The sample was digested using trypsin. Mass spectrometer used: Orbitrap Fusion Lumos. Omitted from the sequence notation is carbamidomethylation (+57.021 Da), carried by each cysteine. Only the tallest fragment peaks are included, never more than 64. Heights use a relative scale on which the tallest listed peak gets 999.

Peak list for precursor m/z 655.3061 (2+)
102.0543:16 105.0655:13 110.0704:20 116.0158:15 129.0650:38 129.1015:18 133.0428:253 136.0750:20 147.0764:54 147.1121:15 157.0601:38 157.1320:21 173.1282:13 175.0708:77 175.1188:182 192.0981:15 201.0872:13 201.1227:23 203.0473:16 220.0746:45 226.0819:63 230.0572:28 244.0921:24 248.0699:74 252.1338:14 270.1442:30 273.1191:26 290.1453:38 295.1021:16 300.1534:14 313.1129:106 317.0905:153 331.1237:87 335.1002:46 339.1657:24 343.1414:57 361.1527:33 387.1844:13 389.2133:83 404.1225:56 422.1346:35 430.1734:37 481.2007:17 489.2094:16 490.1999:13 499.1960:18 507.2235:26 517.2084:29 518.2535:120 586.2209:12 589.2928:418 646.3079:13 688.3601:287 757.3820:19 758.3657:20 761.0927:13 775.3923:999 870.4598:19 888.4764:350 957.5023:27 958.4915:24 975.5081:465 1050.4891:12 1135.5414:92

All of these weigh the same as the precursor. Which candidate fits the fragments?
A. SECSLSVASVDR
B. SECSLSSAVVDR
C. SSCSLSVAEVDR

Choice C (SSCSLSVAEVDR). Ion types: b and y; matched: 3 for A, 3 for B and 13 for C.

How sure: 0.99
Explained peaks:
102.0543	immonium E
133.0428	immonium C(cam)
147.0764	a2
157.0601	b2-H2O
173.1282	SL-CO internal
175.0708	b2
175.1188	y1
201.0872	AE internal
201.1227	SL internal
220.0746	SC-CO internal
230.0572	SC-H2O internal
248.0699	SC internal
273.1191	y2-NH3
290.1453	y2
300.1534	VAE internal
317.0905	b3-H2O
335.1002	b3
343.1414	CSL-H2O internal
361.1527	CSL internal
387.1844	SVAE internal
389.2133	y3
404.1225	b4-H2O
422.1346	b4
517.2084	b5-H2O
518.2535	y4
589.2928	y5
688.3601	y6
757.3820	y7-H2O
758.3657	y7-NH3
775.3923	y7
870.4598	y8-H2O
888.4764	y8
957.5023	y9-H2O
975.5081	y9
1135.5414	y10